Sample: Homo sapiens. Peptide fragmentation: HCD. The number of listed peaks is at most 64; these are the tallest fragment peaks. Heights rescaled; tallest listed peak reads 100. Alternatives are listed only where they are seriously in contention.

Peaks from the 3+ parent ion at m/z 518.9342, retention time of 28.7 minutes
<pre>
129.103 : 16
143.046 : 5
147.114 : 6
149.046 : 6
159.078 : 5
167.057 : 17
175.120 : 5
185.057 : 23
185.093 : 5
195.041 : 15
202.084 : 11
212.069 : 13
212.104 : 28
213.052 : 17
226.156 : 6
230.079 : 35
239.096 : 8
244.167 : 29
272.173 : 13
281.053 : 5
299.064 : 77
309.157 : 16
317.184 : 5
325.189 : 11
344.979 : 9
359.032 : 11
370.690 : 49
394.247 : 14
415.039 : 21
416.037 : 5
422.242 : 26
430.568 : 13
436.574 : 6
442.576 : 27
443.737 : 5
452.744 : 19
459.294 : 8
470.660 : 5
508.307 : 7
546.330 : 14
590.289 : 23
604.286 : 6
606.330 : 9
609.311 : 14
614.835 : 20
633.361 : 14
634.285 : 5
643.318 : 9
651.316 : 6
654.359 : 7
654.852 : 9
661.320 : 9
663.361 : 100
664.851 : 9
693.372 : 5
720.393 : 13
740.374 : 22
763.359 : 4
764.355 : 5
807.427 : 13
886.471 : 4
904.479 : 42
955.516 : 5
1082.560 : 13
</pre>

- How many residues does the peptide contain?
  A total of 15 residues.

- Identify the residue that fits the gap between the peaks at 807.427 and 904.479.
  Peak-to-peak difference 97.052; matches proline (P), residue mass 97.053.

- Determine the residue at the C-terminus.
  Residue: serine (S).

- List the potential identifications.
  DNPPNIPSSSSKPKS
ID confidence: near certain

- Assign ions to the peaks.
  202.084: a2; 212.069: b2-H2O; 213.052: b2-NH3; 230.079: b2; 309.157: internal-NPP; 317.184: y6(2+); 325.189: internal-PNI; 422.242: internal-PPNI; 442.576: y13(3+); 443.737: y9-H2O(2+); 452.744: y9(2+); 459.294: y4; 546.330: y5; 604.286: b12-NH3(2+); 606.330: internal-PPNIPS; 614.835: y12(2+); 633.361: y6; 634.285: b6-NH3; 651.316: b6; 654.359: y13-H2O(2+); 654.852: y13-NH3(2+); 663.361: y13(2+); 720.393: y7; 807.427: y8; 886.471: y9-H2O; 904.479: y9